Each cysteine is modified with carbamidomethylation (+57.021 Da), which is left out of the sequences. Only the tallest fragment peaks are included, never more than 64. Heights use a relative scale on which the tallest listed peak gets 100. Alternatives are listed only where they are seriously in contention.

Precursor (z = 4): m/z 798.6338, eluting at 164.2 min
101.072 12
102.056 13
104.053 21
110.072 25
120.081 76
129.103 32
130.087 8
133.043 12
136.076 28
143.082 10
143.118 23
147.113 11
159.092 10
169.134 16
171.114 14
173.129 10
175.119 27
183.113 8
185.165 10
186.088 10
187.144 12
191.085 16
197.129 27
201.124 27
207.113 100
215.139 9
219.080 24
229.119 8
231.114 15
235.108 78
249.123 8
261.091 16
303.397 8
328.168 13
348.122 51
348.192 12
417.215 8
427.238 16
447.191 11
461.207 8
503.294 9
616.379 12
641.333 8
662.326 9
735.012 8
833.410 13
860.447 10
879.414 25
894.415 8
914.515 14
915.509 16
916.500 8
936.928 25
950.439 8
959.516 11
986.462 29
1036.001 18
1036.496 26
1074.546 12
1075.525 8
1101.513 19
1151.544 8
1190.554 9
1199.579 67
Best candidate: SFISMEVPVMVVN(deam)GKDDMHDVEDELAKR (90%)
Modifications: deamidation on N13; Monoisotopic mass: 3190.4985 Da; Mass error: +2.4 ppm; Bonds covered: 13 of 27; Organism: Homo sapiens; Precursor neutral mass: 3190.506 Da
Ion assignments: immonium E 102.056, immonium M 104.053, immonium H 110.072, immonium F 120.081, internal-VP-CO 169.134, internal-IS-CO 173.129, y1 175.119, internal-IS-H2O 183.113, internal-SM-CO 191.085, internal-VP 197.129, internal-IS 201.124, a2 207.113, internal-SM 219.080, internal-EV 229.119, internal-VM 231.114, b2 235.108, internal-ME 261.091, internal-PVM 328.168, internal-SME 348.122, b3 348.192, b4-H2O 417.215, internal-VPVM 427.238, internal-SMEV 447.191, internal-ISME 461.207, y5 616.379, internal-PVMVVN(deam) 641.333, y7 860.447, y15^2 879.414, y16^2 936.928, y8 959.516, y17^2 986.462, y18^2 1036.001, y18^2 M+1 1036.496, y9 1074.546, y19^2 1101.513, y21^2 1199.579

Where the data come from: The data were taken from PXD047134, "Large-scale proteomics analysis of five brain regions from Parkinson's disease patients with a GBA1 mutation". Sample from Homo sapiens. Sample conditions: material: brain tissue; clinical group: idiopathic Parkinson's disease. The enzyme used for digestion was trypsin. The mass spectrometer used was Q Exactive HF, with HCD as the fragmentation method.